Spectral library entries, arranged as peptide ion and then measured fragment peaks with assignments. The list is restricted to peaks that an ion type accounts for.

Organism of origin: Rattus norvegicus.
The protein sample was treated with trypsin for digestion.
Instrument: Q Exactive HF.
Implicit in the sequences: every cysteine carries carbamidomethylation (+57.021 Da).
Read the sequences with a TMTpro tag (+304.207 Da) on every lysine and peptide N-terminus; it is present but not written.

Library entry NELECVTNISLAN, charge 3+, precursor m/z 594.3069
173.1284 7 [int. VT-CO]
187.0713 17 [y2-NH3]
201.1234 11 [int. VT]
204.0978 21 [y2]
216.0978 14 [int. TN]
305.2144 11 [tag ion]
419.2576 17 [b1]
520.3055 12 [a2]
548.3002 100 [b2]
633.3899 7 [a3]
661.3843 63 [b3]
762.4321 8 [a4]
790.4267 91 [b4]
922.4620 9 [a5]
950.4569 51 [b5]
1049.5258 20 [b6]
1132.5616 12 [b7-H2O]
1150.5729 23 [b7]
1264.6178 7 [b8]
1377.7002 9 [b9]
Assignment confidence: 0.99